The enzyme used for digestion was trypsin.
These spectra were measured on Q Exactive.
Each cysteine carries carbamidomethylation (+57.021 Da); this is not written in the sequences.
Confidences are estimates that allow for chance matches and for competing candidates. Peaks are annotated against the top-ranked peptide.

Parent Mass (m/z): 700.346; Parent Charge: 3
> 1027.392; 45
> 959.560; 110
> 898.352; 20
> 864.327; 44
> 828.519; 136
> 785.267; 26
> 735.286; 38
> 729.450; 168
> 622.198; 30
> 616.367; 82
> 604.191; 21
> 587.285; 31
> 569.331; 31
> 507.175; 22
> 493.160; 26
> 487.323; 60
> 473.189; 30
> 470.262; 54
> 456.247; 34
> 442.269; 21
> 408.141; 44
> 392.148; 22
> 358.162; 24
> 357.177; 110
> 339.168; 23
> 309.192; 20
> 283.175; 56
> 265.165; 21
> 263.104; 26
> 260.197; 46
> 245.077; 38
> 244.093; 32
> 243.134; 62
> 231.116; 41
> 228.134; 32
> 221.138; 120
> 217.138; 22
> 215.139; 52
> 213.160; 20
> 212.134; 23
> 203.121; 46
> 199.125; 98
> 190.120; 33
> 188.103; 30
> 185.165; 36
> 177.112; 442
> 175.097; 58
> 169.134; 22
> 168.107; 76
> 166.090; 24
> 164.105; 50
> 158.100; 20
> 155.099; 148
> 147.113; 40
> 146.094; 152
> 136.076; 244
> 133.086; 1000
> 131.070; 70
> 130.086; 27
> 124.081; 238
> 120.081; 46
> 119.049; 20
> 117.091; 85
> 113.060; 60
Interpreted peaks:
- y1, 147.113
- y2, 260.197
- y4, 487.323
- y5, 616.367
- y6, 729.450
- y7, 828.519
- y8, 959.560
- b2, 243.134
- b3, 358.162
- b4, 473.189
- b6, 735.286
- b7, 864.327
- b8, 1027.392
- y1-NH3, 130.086
- a2, 215.139
- internal IEN-H2O, 339.168
- internal IEN, 357.177
- internal FDE, 392.148
- internal DEY, 408.141
- internal VIEN, 456.247
- internal IENI, 470.262
- internal DDFD, 493.160
- internal EDDF, 507.175
- immonium F, 120.081
- immonium Y, 136.076
Sequence: LEDDFDEYIMVIENIIK (0.99)
Modified residues: none
Elemental formula: C95H147N19O32S
Share of listed intensity explained: 32%
Taxon: Bos taurus
Order not fixed by the main ion series: L1-E2, F5-D6, N14-I15